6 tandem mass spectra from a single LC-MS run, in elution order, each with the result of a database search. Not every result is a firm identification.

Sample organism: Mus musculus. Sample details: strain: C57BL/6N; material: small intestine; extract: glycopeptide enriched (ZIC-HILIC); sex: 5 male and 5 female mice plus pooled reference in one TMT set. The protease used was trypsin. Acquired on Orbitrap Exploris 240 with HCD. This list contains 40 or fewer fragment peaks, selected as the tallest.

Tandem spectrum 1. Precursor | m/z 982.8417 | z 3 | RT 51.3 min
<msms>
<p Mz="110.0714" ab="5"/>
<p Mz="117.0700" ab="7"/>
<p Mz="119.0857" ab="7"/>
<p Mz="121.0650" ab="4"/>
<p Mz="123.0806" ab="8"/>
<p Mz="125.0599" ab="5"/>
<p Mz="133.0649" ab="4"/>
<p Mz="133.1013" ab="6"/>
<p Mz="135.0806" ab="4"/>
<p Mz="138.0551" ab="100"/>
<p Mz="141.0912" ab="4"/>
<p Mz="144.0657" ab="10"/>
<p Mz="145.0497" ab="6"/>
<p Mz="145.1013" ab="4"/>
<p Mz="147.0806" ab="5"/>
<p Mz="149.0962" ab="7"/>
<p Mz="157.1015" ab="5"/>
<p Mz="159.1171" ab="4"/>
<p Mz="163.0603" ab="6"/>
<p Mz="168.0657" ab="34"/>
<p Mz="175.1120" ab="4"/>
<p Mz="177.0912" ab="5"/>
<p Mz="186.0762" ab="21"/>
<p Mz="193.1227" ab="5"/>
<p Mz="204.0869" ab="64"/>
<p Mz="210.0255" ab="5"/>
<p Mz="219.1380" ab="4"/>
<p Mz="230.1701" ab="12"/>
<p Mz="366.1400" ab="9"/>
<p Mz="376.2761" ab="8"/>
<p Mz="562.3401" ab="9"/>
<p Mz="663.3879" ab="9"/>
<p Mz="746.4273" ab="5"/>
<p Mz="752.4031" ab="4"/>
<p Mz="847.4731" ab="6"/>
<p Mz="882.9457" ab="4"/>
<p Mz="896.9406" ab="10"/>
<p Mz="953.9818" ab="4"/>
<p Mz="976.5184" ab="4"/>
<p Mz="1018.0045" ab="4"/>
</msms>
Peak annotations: 230.1701 = tag ion, 896.9406 = b13++, 663.3879 = y4, 562.3401 = y3, 376.2761 = y1, 847.4731 = y6-CH4SO, 746.4273 = y5-CH4SO, 976.5184 = y7-CH4SO, 752.4031 = b11++, 1018.0045 = b15++
Peptide: (+229.16)-VVRNEFTLGEEC(+57.02)ELETM(+15.99)TGEK(+229.16) at M+1
Match probability: 0.85
Alternatives: anything else (prob. 0.15)
Theoretical neutral mass: 2944.4564 Da
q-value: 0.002

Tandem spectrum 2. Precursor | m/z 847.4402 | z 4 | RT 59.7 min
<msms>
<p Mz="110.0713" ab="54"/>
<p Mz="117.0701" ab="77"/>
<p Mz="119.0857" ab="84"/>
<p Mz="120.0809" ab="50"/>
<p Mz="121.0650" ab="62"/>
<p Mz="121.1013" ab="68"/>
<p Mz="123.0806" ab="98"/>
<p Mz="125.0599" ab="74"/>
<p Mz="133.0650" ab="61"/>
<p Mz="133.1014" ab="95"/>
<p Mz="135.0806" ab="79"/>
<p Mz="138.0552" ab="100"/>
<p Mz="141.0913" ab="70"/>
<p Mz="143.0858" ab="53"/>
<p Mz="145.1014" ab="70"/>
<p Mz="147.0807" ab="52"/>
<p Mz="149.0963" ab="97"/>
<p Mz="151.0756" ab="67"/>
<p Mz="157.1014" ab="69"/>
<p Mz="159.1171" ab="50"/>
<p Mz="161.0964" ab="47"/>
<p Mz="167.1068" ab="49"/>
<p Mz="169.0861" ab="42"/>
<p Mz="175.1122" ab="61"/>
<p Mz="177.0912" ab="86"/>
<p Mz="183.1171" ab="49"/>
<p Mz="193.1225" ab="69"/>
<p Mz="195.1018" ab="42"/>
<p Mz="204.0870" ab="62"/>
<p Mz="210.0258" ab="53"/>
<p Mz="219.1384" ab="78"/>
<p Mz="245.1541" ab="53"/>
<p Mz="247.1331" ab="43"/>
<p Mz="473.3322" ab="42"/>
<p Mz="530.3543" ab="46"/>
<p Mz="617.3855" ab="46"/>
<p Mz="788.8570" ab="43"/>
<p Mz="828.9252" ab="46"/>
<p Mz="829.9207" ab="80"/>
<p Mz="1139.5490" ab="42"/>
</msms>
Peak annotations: 120.0809 = imm F, 530.3543 = y3, 617.3855 = y4, 473.3322 = y2, 1139.5490 = b21++
Peptide: RYRLPSNVDQSALSC(+57.02)SLSADGMLTFSGPK(+229.16)
Match probability: 0.60
Alternatives: anything else (prob. 0.40)

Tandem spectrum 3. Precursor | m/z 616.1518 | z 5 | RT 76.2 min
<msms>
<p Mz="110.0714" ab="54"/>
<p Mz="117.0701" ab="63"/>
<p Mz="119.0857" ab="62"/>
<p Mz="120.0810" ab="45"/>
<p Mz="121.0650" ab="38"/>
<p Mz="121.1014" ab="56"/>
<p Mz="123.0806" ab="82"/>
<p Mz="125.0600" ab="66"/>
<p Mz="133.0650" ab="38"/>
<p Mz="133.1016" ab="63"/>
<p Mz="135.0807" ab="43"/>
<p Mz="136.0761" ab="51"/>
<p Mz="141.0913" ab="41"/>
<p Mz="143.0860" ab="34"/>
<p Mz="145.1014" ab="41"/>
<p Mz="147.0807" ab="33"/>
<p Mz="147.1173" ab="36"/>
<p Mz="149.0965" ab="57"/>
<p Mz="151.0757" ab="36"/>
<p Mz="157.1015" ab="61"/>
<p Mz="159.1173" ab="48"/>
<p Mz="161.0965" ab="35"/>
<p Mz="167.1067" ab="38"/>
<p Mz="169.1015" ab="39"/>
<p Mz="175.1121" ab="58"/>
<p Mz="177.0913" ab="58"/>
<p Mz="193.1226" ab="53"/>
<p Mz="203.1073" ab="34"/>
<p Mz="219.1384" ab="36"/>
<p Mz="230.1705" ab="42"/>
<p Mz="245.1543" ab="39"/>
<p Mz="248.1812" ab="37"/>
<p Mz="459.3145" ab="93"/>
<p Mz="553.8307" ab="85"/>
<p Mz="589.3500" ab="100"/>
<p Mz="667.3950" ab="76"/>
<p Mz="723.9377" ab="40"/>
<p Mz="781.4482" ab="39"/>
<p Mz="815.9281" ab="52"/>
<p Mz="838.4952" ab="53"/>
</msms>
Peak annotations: 589.3500 = y9++, 459.3145 = b2, 553.8307 = y8++, 667.3950 = y11++, 110.0714 = imm H, 815.9281 = b12++, 136.0761 = imm Y, 120.0810 = imm F, 230.1705 = tag ion, 723.9377 = y12++, 781.4482 = y13++
Peptide: TK(+229.16)VADYMNHLIDIGVAGFRLDAAK(+229.16)
Match probability: 0.90
Alternatives: nothing close
Theoretical neutral mass: 3075.6945 Da
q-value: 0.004

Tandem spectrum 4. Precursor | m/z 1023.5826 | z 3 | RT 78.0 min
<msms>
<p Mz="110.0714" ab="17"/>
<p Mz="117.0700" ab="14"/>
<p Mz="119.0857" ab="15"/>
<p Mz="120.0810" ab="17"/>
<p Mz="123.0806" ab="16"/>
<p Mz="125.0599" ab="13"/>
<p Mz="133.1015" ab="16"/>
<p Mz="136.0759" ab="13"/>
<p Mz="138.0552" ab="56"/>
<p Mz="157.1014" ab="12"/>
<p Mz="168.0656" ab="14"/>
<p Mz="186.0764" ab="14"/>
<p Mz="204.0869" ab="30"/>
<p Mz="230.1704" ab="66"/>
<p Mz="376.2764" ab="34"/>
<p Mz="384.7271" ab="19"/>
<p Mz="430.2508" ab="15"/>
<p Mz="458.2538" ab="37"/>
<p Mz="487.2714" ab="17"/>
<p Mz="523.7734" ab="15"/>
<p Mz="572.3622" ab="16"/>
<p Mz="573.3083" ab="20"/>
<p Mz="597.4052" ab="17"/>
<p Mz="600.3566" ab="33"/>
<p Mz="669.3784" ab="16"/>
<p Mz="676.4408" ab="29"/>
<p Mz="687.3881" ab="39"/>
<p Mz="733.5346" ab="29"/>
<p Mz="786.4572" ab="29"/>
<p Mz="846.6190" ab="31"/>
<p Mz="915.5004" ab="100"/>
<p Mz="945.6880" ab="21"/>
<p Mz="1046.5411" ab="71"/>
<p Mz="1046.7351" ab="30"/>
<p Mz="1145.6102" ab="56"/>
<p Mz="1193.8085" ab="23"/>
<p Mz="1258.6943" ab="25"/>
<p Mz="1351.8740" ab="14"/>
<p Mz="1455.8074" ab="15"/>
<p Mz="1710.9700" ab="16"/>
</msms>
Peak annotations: 915.5004 = b7, 1046.5411 = b8, 230.1704 = tag ion, 1145.6102 = b9, 687.3881 = b5, 376.2764 = y1, 600.3566 = b4, 846.6190 = y3, 1046.7351 = y5, 786.4572 = b6, 676.4408 = y8++, 733.5346 = y2, 1258.6943 = b10, 1193.8085 = y6, 945.6880 = y4, 487.2714 = b3, 597.4052 = y6++, 120.0810 = imm F, 1710.9700 = y11, 669.3784 = b5-H2O, 572.3622 = a4, 430.2508 = b2, 1351.8740 = y8
Peptide: (+229.16)-AEGISVEMVIVEDDSAFTVLK(+229.16)K(+229.16) at M+1
Match probability: 0.99
Alternatives: nothing close
Theoretical neutral mass: 3066.7131 Da
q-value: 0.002

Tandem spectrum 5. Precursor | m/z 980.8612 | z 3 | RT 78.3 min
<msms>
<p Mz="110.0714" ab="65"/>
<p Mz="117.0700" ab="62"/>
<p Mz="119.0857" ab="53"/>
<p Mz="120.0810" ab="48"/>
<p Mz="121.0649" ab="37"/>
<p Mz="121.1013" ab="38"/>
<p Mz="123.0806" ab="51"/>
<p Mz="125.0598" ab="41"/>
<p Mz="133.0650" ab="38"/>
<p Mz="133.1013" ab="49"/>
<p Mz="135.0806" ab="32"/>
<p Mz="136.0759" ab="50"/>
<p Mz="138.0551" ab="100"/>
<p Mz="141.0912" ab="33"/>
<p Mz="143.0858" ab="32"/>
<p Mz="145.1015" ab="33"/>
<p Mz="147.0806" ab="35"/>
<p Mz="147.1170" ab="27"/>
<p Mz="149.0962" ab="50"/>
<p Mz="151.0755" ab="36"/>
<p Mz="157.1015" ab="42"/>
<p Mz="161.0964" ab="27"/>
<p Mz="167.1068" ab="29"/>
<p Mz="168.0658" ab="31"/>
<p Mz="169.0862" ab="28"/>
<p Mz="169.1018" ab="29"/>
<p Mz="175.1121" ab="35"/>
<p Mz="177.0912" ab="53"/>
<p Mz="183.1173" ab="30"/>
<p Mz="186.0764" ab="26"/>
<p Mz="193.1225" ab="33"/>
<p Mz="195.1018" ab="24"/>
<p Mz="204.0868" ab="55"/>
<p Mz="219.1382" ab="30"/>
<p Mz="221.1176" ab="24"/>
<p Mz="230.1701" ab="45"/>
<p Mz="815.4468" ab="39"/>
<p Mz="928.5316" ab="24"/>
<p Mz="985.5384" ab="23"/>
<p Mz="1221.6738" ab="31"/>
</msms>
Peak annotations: 110.0714 = imm H, 230.1701 = tag ion, 815.4468 = b5, 1221.6738 = y12, 928.5316 = b6
Peptide: (+229.16)-DITQQLQSMC(+57.02)VALGASIQGLPSHVR at M+2
Match probability: 0.60
Alternatives: anything else (prob. 0.40)

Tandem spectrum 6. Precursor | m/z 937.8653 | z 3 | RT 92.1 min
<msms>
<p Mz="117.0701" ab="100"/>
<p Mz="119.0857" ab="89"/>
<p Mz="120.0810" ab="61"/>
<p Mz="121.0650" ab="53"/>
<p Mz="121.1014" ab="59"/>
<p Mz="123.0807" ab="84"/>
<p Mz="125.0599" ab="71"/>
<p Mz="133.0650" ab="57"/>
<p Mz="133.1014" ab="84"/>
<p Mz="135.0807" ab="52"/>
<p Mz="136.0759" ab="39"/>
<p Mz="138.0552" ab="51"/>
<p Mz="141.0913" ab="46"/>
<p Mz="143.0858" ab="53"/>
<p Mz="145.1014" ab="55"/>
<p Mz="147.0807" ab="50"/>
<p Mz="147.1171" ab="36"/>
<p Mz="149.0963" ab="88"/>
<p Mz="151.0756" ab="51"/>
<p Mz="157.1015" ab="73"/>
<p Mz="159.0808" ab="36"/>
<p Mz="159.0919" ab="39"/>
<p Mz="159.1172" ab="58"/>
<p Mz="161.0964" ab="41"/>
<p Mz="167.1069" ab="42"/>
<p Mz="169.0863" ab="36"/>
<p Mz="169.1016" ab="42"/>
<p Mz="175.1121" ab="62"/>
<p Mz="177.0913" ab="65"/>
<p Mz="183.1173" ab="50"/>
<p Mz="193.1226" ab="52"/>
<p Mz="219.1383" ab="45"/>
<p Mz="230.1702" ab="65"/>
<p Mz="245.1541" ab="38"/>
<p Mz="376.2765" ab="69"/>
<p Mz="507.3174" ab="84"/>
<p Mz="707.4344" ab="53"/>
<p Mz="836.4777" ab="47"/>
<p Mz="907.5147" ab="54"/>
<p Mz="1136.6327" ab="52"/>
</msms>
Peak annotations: 507.3174 = y2, 376.2765 = y1, 230.1702 = tag ion, 907.5147 = y6, 707.4344 = y4, 1136.6327 = b8, 836.4777 = y5, 136.0759 = imm Y, 159.0919 = imm W
Peptide: LK(+229.16)GYTSWAIGLSVADLAESIMK(+229.16)
Match probability: 0.90
Alternatives: nothing close
Theoretical neutral mass: 2810.5658 Da
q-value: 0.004